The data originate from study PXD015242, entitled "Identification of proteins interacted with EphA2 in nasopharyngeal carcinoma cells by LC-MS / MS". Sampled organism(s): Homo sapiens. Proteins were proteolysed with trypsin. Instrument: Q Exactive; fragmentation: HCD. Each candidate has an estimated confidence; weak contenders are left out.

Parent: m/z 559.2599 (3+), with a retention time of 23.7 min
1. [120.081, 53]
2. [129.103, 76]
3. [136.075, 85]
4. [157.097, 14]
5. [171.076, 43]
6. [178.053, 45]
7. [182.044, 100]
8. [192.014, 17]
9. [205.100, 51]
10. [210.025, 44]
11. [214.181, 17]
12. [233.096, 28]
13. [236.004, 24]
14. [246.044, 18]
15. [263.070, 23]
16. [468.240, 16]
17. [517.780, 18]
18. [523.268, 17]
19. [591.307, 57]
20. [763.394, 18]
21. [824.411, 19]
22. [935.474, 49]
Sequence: DM(ox)TMFVTASKDNTAK (confidence 0.85)
Modified residues: oxidation on M2; Monoisotopic mass: 1674.7593 Da; Bond coverage: 5 of 14; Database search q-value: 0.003; Protein's organism: Homo sapiens; Precursor neutral mass: 1674.758 Da
Fragment matches:
1. [120.081, 53] [imm(F)]
2. [129.103, 76] [y1-18]
3. [136.075, 85] [unknown]
4. [157.097, 14] [unknown]
5. [171.076, 43] [unknown]
6. [178.053, 45] [unknown]
7. [182.044, 100] [unknown]
8. [192.014, 17] [unknown]
9. [205.100, 51] [unknown]
10. [210.025, 44] [unknown]
11. [214.181, 17] [unknown]
12. [233.096, 28] [unknown]
13. [236.004, 24] [unknown]
14. [246.044, 18] [unknown]
15. [263.070, 23] [b2]
16. [468.240, 16] [y9(2+)]
17. [517.780, 18] [y10(2+)]
18. [523.268, 17] [unknown]
19. [591.307, 57] [y11(2+)]
20. [763.394, 18] [y7]
21. [824.411, 19] [unknown]
22. [935.474, 49] [y9]